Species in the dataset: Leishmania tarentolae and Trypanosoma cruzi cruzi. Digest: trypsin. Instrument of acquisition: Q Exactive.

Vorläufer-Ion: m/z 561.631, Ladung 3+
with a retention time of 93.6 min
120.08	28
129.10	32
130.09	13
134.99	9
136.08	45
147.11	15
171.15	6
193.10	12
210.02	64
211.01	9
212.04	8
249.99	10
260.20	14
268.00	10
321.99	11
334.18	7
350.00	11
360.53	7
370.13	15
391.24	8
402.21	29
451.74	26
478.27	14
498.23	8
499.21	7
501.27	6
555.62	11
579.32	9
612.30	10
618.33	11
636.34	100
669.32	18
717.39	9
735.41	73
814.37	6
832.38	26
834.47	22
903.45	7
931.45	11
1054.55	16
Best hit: QGSDKIGYVVGTSMLK
Reliability: almost certain
Theoretical neutral mass: 1681.8709 Da | Cleavages seen: 9 of 15 | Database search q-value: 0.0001
Peak labels:
m/z 129.10: y1-H2O
m/z 130.09: y1-NH3
m/z 136.08: immonium Y
m/z 147.11: y1
m/z 260.20: y2
m/z 334.18: internal-IGY
m/z 370.13: b4-H2O
m/z 391.24: y3
m/z 478.27: y4
m/z 498.23: b5-H2O
m/z 499.21: b5-NH3
m/z 555.62: precursor-H2O 3+
m/z 579.32: y5
m/z 612.30: b6-NH3
m/z 618.33: y6-H2O
m/z 636.34: y6
m/z 669.32: b7-NH3
m/z 717.39: y7-H2O
m/z 735.41: y7
m/z 832.38: b8-NH3
m/z 834.47: y8
m/z 931.45: b9-NH3
m/z 1054.55: y10